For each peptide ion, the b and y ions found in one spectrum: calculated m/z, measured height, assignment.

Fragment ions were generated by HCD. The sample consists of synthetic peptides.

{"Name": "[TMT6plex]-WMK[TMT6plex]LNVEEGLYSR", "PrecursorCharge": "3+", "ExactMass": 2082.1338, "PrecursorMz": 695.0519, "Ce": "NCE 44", "mz": [175.119, 262.151, 416.250, 425.214, 452.778, 509.320, 538.298, 547.290, 566.341, 595.320, 615.875, 680.397, 724.362, 744.918, 768.933, 773.429, 853.405, 904.548, 952.473, 1066.516, 1179.600, 1230.743], "intensity": [100, 21, 77, 17, 42, 27, 7, 48, 86, 75, 19, 31, 41, 11, 3, 17, 19, 7, 17, 16, 18, 3], "ann": ["y1", "y2", "b1", "y3", "b3^2", "b4^2", "y4", "b2", "b5^2", "y5", "b6^2", "b7^2", "y6", "b8^2", "y11^2", "b9^2", "y7", "b3", "y8", "y9", "y10", "b6"]}

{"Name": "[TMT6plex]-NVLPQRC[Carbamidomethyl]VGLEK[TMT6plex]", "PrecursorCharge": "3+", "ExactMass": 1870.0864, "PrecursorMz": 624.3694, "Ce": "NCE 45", "mz": [344.213, 376.276, 443.282, 469.293, 505.318, 545.816, 549.308, 556.366, 618.402, 627.353, 658.371, 675.424, 683.895, 714.913, 748.416, 764.448, 774.492, 781.477, 934.523, 1253.699, 1315.735], "intensity": [83, 33, 100, 7, 23, 1, 2, 95, 9, 4, 7, 36, 2, 3, 2, 2, 11, 8, 9, 1, 4], "ann": ["b1", "y1", "b2", "b6^2", "y2", "y7^2", "b7^2", "b3", "y3", "b9^2", "y9^2", "y4", "b10^2", "y10^2", "b11^2", "y11^2", "y5", "b5", "y6", "b9", "y9"]}

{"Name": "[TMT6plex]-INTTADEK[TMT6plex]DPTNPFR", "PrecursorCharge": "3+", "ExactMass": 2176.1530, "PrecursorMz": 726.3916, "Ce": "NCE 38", "mz": [175.119, 343.254, 419.240, 457.297, 533.283, 558.345, 602.338, 659.393, 666.382, 666.859, 723.896, 730.430, 731.383, 759.891, 810.415, 822.946, 845.457, 860.939, 879.967, 917.960, 974.499, 1002.028], "intensity": [22, 17, 10, 8, 3, 5, 13, 4, 7, 23, 78, 3, 100, 1, 2, 3, 14, 1, 8, 5, 4, 3], "ann": ["y1", "b1", "y3", "b2", "y4", "b3", "y8^2", "b4", "b8^2", "y9^2", "b9^2", "b5", "y6", "y11^2", "y12^2", "b11^2", "b6", "y13^2", "b12^2", "y14^2", "b7", "b14^2"]}

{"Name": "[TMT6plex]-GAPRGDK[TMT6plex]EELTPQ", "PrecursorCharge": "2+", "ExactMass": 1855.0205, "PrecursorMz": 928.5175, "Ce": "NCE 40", "mz": [147.076, 244.129, 287.192, 345.177, 358.229, 392.219, 570.848, 611.383, 635.369, 668.404, 699.891, 756.433, 783.431, 806.957, 1269.732, 1398.774], "intensity": [33, 100, 22, 9, 38, 11, 9, 15, 32, 7, 88, 23, 87, 13, 8, 9], "ann": ["y1", "y2", "b1", "y3", "b2", "b6^2", "b7^2", "b4", "b8^2", "b5", "b9^2", "b10^2", "b6", "b11^2", "b8", "b9"]}

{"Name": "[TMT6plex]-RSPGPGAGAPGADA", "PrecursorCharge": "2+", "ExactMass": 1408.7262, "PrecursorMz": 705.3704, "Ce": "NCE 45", "mz": [205.082, 276.119, 333.140, 386.271, 426.748, 430.193, 455.259, 473.303, 490.777, 501.230, 539.304, 567.815, 570.356, 603.333, 627.378, 660.847, 781.452, 852.489, 909.510, 980.547], "intensity": [41, 6, 8, 39, 30, 62, 100, 13, 40, 4, 11, 23, 2, 2, 8, 5, 10, 9, 44, 21], "ann": ["y2", "y3", "y4", "b1", "b7^2", "y5", "b8^2", "b2", "b9^2", "y6", "b10^2", "b11^2", "b3", "b12^2", "b4", "b13^2", "b6", "b7", "b8", "b9"]}

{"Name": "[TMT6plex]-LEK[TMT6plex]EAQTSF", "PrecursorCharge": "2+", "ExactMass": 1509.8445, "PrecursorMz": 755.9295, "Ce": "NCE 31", "mz": [166.086, 253.118, 343.254, 354.166, 472.297, 479.802, 482.225, 515.321, 579.350, 629.874, 673.390, 829.555, 958.597, 1029.635, 1039.562, 1157.693, 1168.605, 1258.741], "intensity": [3, 5, 12, 2, 14, 33, 2, 29, 100, 81, 71, 2, 6, 8, 9, 7, 12, 2], "ann": ["y1", "y2", "b1", "y3", "b2", "b4^2", "y4", "b5^2", "b6^2", "b7^2", "b8^2", "b3", "b4", "b5", "y7", "b6", "y8", "b7"]}

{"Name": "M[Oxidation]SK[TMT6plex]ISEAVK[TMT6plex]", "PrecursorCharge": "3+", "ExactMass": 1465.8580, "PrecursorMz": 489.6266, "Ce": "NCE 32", "mz": [238.176, 273.694, 296.670, 353.212, 376.276, 381.732, 396.728, 461.249, 475.344, 496.768, 546.302, 546.381, 592.333, 675.424, 705.417, 762.456, 792.449, 875.540], "intensity": [3, 1, 9, 19, 100, 2, 8, 10, 79, 14, 4, 68, 21, 21, 9, 39, 1, 3], "ann": ["y2^2", "y3^2", "b3^2", "b4^2", "y1", "y5^2", "b5^2", "b6^2", "y2", "b7^2", "b8^2", "y3", "b3", "y4", "b4", "y5", "b5", "y6"]}

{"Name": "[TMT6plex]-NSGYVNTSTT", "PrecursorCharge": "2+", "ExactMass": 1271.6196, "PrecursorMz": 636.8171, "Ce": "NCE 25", "mz": [120.066, 221.113, 308.145, 344.213, 409.193, 431.245, 488.267, 523.236, 622.304, 651.330, 750.398, 864.441, 965.489, 1052.521, 1153.569], "intensity": [7, 52, 9, 5, 5, 2, 7, 5, 3, 72, 100, 57, 64, 50, 2], "ann": ["y1", "y2", "y3", "b1", "y4", "b2", "b3", "y5", "y6", "b4", "b5", "b6", "b7", "b8", "b9"]}

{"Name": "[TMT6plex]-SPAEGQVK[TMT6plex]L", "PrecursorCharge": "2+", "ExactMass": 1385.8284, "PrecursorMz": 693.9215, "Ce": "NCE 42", "mz": [317.202, 414.255, 485.292, 489.360, 535.824, 588.428, 614.335, 628.374, 671.356, 716.487, 773.508, 799.415, 898.483, 902.551, 973.588, 1070.641], "intensity": [100, 3, 16, 55, 3, 26, 24, 11, 12, 7, 25, 31, 11, 11, 7, 32], "ann": ["b1", "b2", "b3", "y2", "y8^2", "y3", "b4", "b8^2", "b5", "y4", "y5", "b6", "b7", "y6", "y7", "y8"]}

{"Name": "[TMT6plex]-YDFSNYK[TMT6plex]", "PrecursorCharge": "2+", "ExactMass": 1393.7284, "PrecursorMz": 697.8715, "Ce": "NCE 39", "mz": [376.276, 393.234, 508.260, 539.339, 653.382, 655.329, 740.414, 742.361, 856.404, 887.482, 1002.509, 1019.467], "intensity": [40, 28, 100, 28, 17, 21, 25, 17, 26, 40, 19, 9], "ann": ["y1", "b1", "b2", "y2", "y3", "b3", "y4", "b4", "b5", "y5", "y6", "b6"]}